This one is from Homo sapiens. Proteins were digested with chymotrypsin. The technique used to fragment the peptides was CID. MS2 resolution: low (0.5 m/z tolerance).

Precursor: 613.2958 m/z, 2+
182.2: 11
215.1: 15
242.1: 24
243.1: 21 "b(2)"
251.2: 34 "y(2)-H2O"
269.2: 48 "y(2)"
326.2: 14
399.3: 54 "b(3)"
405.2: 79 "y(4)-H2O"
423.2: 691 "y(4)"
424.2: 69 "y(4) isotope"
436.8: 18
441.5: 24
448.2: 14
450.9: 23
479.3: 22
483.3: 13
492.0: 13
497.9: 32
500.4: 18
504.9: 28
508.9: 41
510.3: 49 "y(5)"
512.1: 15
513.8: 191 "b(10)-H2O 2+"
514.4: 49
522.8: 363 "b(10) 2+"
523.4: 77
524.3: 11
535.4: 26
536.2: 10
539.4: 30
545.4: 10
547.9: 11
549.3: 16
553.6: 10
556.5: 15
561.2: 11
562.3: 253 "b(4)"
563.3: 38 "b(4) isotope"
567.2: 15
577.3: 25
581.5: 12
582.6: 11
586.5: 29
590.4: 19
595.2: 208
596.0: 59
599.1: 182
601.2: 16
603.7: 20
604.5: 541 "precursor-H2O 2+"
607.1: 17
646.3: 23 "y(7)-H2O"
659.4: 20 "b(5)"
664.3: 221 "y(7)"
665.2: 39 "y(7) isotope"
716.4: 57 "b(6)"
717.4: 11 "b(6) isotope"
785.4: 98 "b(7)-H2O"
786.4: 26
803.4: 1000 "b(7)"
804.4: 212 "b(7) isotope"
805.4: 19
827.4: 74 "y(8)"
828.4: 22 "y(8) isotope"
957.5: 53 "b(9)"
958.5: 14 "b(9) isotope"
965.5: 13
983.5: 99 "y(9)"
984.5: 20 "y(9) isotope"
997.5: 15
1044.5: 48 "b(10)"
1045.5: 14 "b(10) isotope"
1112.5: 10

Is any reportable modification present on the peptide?
No.

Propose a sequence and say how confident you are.
IERYPGSPGSY, 99%